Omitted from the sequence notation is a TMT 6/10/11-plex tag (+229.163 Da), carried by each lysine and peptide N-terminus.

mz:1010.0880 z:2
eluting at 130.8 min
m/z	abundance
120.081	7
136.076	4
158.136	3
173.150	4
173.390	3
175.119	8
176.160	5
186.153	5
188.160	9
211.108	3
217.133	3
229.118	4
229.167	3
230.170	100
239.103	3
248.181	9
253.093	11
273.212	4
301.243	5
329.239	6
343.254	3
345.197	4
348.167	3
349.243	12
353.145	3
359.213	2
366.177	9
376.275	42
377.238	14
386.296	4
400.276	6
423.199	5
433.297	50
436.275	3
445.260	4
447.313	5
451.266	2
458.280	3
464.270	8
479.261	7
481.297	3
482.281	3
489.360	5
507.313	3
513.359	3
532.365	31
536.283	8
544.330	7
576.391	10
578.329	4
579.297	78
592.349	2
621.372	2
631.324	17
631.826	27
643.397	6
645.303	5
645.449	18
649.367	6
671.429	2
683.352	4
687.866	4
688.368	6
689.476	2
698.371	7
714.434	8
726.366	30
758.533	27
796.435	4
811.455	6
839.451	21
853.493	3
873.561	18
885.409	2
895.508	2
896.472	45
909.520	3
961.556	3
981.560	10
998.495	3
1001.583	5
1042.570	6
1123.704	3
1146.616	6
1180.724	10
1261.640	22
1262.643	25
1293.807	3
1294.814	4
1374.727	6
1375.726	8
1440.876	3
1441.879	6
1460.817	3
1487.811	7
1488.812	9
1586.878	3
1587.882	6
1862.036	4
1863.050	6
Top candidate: FSDFLGIHDLLVGK
Confidence: near certain, 99%
Modified residues: only the fixed ones
Elemental formula: C90[13C]8H153N19[15N]2O24
Monoisotopic mass: 2018.1606 Da
Error: +0.4 ppm
Backbone bonds with an ion: 12 of 13
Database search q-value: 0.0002
Residues the ladder does not order: I7-H8
Peak annotations:
- 376.275: y(1)
- 433.297: y(2)
- 532.365: y(3)
- 645.449: y(4)
- 758.533: y(5)
- 873.561: y(6)
- 1123.704: y(8)
- 1180.724: y(9)
- 1293.807: y(10)
- 1440.876: y(11)
- 377.238: b(1)
- 464.270: b(2)
- 579.297: b(3)
- 726.366: b(4)
- 839.451: b(5)
- 896.472: b(6)
- 1146.616: b(8)
- 1261.640: b(9)
- 631.324: b(9)++
- 1374.727: b(10)
- 687.866: b(10)++
- 1487.811: b(11)
- 1586.878: b(12)
- 349.243: a(1)
- 436.275: a(2)
- 698.371: a(4)
- 811.455: a(5)
- 1001.583: precursor-NH3++
- 229.118: DL internal
- 253.093: HD internal
- 366.177: IHD internal
- 423.199: GIHD internal
- 479.261: IHDL internal
- 120.081: immonium F
- 230.170: cleaved tag
- 688.368: b(10)++ M+1
- 1262.643: b(9) M+1
- 1294.814: y(10) M+1
- 1375.726: b(10) M+1
- 1488.812: b(11) M+1
- 1587.882: b(12) M+1

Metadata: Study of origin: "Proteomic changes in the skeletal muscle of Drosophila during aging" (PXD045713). Material from Drosophila melanogaster was analysed. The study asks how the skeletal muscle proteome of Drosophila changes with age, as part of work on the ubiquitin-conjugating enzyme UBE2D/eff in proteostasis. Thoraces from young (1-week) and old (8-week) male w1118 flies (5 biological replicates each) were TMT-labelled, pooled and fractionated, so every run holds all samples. Conditions of this sample: run type: fraction series; strain: w1118; material: thorax (skeletal muscle), male; mixed conditions: age 1 week and 8 weeks; fraction: 15. Peptides were produced with trypsin as the protease. The mass spectrometer used was Orbitrap Fusion, with HCD as the fragmentation method.